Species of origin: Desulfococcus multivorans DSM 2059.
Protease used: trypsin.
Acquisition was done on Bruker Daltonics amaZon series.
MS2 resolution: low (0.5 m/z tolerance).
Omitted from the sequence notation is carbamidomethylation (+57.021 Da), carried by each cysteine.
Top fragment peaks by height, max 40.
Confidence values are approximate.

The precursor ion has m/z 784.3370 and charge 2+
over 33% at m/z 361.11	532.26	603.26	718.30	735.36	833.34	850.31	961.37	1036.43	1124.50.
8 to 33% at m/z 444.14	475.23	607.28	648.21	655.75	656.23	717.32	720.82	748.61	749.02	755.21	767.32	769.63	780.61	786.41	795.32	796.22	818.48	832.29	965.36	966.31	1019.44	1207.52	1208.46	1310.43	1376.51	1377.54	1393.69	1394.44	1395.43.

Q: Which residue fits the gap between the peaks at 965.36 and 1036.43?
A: Subtraction gives 71.07, which matches the residue mass of alanine (A) (71.04).

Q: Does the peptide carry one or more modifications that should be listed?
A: None to report.

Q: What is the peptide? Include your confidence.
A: AGEWYQDDAGNWR 99%

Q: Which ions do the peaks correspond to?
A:
361.11 → y2
444.14 → b4
475.23 → y3
532.26 → y4
603.26 → y5
607.28 → b5
655.75 → y10++
717.32 → b6-H2O
718.30 → y6
735.36 → b6
749.02 → y12++
832.29 → b7-H2O
833.34 → y7
850.31 → b7
961.37 → y8
965.36 → b8
966.31 → b8 13C
1019.44 → b9-NH3
1036.43 → b9
1124.50 → y9
1207.52 → b11
1208.46 → b11 13C
1310.43 → y10
1376.51 → b12-NH3
1377.54 → b12-NH3 13C

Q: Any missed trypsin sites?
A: No.

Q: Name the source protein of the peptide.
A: Putative conserved protein UCP025560 (dsmv_0079, S7V564), residues 108 to 120.

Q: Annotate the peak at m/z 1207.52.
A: For m/z 1207.52, the assignment is b11: the first 11 residues (AGEWYQDDAGN), charge 1+.

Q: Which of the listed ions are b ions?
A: b4, b5, b6, b7, b8, b9 and b11.